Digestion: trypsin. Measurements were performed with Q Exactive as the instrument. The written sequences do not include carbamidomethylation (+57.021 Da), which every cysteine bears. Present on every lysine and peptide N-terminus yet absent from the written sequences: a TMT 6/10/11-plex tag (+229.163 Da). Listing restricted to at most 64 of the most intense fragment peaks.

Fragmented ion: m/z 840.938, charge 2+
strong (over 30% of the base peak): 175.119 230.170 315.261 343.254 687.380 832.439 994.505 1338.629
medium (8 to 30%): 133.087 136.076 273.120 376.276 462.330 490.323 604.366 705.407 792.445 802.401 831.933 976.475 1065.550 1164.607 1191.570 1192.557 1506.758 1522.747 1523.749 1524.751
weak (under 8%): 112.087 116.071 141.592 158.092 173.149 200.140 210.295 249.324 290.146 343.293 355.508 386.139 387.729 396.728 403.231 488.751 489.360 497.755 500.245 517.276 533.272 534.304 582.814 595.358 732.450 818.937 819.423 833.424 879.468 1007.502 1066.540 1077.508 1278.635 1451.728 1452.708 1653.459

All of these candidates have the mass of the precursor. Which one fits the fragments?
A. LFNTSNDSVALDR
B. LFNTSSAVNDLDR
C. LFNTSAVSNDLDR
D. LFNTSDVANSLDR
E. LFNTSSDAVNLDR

LFNTSSDAVNLDR, labeled E. How many b and y ions does each candidate match? 14 for A, 16 for B, 14 for C, 14 for D and 21 for E.

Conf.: 0.99
Peak assignments: 112.087 [imm(R-NH3)]; 158.092 [y1-NH3]; 175.119 [y1]; 230.170 [cleaved tag]; 273.120 [y2-NH3]; 290.146 [y2]; 315.261 [a1]; 343.254 [b1]; 403.231 [y3]; 462.330 [a2]; 490.323 [b2]; 500.245 [y4-NH3]; 517.276 [y4]; 604.366 [b3]; 687.380 [y6]; 705.407 [b4]; 792.445 [b5]; 802.401 [y7]; 831.933 [precursor-H2O(2+)]; 832.439 [precursor-NH3(2+)]; 879.468 [b6]; 976.475 [y9]; 994.505 [b7]; 1065.550 [b8]; 1077.508 [y10]; 1164.607 [b9]; 1191.570 [y11]; 1278.635 [b10]; 1338.629 [y12]; 1506.758 [b12]